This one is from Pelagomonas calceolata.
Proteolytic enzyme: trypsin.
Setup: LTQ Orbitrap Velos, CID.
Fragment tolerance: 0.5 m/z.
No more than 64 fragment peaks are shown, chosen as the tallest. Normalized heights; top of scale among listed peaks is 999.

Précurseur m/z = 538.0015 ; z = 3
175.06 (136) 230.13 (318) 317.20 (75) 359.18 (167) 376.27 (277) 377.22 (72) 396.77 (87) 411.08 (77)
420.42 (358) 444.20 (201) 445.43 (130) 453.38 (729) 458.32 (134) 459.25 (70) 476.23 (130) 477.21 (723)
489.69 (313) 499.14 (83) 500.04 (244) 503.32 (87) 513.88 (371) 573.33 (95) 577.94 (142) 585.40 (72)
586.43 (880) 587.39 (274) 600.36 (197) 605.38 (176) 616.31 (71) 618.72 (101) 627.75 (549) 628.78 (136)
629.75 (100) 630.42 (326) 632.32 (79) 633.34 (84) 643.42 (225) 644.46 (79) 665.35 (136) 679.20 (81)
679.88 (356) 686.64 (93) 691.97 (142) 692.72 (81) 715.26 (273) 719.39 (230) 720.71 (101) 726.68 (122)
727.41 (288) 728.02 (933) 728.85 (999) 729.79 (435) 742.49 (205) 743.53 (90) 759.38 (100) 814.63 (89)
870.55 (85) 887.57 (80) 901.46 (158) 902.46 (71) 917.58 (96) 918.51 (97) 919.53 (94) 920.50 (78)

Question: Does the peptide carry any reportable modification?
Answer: Modified: yes (a TMT 6/10/11-plex tag on the N-terminus and a TMT 6/10/11-plex tag on K11).

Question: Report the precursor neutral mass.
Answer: Result 1610.983 Da; calc: (m/z − 1.00728) × 3.

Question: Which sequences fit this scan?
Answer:
1) (+229.16)-EVQGVAGRPIK(+229.16), 99%

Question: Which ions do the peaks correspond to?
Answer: 376.27 [y1]; 586.43 [y3]; 577.94 [y9^2]; 627.75 [y10^2]; 359.18 [b1]; 458.32 [b2]; 643.42 [b4]; 513.88 [y8^2 or b8^2]; 742.49 [b5 or y4]; 870.55 [b7 or y6]; 377.22 [y1 isotope]; 587.39 [y3 isotope]; 644.46 [b4 isotope]

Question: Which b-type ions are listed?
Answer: b1, b2 and b4.